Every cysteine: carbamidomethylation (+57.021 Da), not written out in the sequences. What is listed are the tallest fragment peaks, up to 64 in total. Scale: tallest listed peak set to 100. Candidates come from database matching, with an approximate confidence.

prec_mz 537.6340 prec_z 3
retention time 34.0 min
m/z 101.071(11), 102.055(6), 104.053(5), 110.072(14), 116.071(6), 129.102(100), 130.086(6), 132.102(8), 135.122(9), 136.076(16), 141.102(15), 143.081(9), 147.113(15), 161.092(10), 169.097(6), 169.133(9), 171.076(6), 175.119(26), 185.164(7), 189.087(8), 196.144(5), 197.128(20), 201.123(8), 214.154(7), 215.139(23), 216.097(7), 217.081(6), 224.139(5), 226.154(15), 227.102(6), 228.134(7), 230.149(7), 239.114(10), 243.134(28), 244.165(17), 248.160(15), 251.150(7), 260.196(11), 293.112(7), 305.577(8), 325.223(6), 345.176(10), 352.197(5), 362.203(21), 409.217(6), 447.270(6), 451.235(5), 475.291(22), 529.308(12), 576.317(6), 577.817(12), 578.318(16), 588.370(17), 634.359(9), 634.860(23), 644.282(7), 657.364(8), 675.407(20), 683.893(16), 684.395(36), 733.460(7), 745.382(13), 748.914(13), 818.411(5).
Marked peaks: 101.07 [a1], 110.07 [imm H], 116.07 [y2-NH3^2+], 129.10 [y1-H2O], 130.09 [y1-NH3], 147.11 [y1], 214.15 [a2], 224.14 [b2-H2O], 230.15 [y2-H2O], 248.16 [y2], 345.18 [y3-NH3], 352.20 [b6-H2O^2+], 362.20 [y3], 409.22 [b7-H2O^2+], 475.29 [y4], 576.32 [b5-NH3], 588.37 [y5], 675.41 [y6], 818.41 [b7-NH3]
Best hit: QLLHTQNTSLINTK
Reliability: probable
Mods: none
Formula: C69H119N21O23
Theoretical neutral mass: 1609.8788 Da
Precursor error: +0.9 ppm
Share of listed intensity explained: 37%
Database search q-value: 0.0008
Measured neutral mass: 1609.880 Da
Peptide ends: one end was not made by the enzyme
Order not fixed by the main ion series: Q1-T8

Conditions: Sampled organism(s): Mus musculus. Conditions of this sample: treatment: pulsed SILAC heavy lysine diet. enzyme=trypsin. Fragmentation method: HCD.